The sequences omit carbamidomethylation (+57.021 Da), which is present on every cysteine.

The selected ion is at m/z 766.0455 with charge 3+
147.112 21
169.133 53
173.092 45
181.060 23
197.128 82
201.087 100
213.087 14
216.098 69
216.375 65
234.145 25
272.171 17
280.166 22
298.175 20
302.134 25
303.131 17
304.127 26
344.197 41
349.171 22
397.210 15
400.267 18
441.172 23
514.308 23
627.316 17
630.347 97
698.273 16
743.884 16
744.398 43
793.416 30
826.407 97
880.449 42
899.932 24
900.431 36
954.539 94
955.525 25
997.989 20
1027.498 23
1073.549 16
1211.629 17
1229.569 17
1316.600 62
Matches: {"AETPVFPGNGDEQPLTENPRK": "99%"}
Modified residues: none
Elemental formula: C99H154N28O35
Calculated monoisotopic mass: 2295.1131 Da
Explained intensity: 47%
Bond coverage: 10 of 20
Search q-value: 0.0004
Precursor neutral mass: 2295.115 Da
Peptide ends: one end was not made by the enzyme
Assignments:
147.112 21 y1
169.133 53 ?
173.092 45 a2
181.060 23 ?
197.128 82 ?
201.087 100 b2
213.087 14 ?
216.098 69 ?
216.375 65 ?
234.145 25 ?
272.171 17 ?
280.166 22 internal-TPV-H2O
298.175 20 internal-TPV
302.134 25 b3
303.131 17 ?
304.127 26 ?
344.197 41 internal-PVF
349.171 22 ?
397.210 15 ?
400.267 18 y3
441.172 23 internal-PGNGD
514.308 23 y4
627.316 17 b6-H2O
630.347 97 ?
698.273 16 ?
743.884 16 ?
744.398 43 y6
793.416 30 ?
826.407 97 y15(2+)
880.449 42 ?
899.932 24 y16(2+)
900.431 36 y16(2+) isotope
954.539 94 y8
955.525 25 ?
997.989 20 y18(2+)
1027.498 23 ?
1073.549 16 ?
1211.629 17 y10
1229.569 17 ?
1316.600 62 ?

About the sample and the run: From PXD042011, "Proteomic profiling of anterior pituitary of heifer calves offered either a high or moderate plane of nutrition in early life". The sample is from Bos taurus. enzyme=trypsin. These are HCD spectra acquired on Q Exactive HF.